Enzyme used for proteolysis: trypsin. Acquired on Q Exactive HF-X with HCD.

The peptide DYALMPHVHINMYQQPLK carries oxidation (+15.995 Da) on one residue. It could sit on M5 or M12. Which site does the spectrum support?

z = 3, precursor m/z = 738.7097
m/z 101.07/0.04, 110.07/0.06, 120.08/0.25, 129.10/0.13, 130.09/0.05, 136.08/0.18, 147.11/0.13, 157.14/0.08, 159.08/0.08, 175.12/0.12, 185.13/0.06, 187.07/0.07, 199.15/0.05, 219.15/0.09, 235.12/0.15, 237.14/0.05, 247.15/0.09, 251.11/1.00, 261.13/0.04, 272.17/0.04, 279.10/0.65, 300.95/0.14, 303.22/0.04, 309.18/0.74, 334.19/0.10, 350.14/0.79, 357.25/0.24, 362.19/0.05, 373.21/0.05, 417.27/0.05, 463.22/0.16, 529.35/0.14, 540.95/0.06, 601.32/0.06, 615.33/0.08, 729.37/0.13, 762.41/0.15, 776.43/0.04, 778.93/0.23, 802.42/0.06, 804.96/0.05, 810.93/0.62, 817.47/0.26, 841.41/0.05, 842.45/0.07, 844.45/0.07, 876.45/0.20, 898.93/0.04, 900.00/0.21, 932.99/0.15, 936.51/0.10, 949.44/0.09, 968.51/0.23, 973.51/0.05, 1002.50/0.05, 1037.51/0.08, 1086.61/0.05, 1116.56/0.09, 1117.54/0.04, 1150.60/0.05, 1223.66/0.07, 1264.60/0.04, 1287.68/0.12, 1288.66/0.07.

Agreement with y12(2+) at 762.41, y13(2+) at 810.93 and y10 at 1287.68 is found for M12 but not for M5. So it is M12: DYALMPHVHINM[+15.9949]YQQPLK.

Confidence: very high
What each peak is:
147.11 → y1
357.25 → y3
1037.51 → y8
1150.60 → y9
1287.68 → y10
762.41 → y12(2+)
810.93 → y13(2+)
876.45 → y14(2+)
932.99 → y15(2+)
968.51 → y16(2+)
279.10 → b2
350.14 → b3
463.22 → b4
129.10 → y1-18
130.09 → y1-17
1086.61 → y9-64
1223.66 → y10-64
778.93 → y13-64(2+)
802.42 → y13-17(2+)
844.45 → y14-64(2+)
936.51 → y16-64(2+)
251.11 → a2
157.14 → AL-28 internal
185.13 → AL internal
235.12 → PH internal
237.14 → HV internal
334.19 → PHV internal
101.07 → imm(Q)
110.07 → imm(H)
136.08 → imm(Y)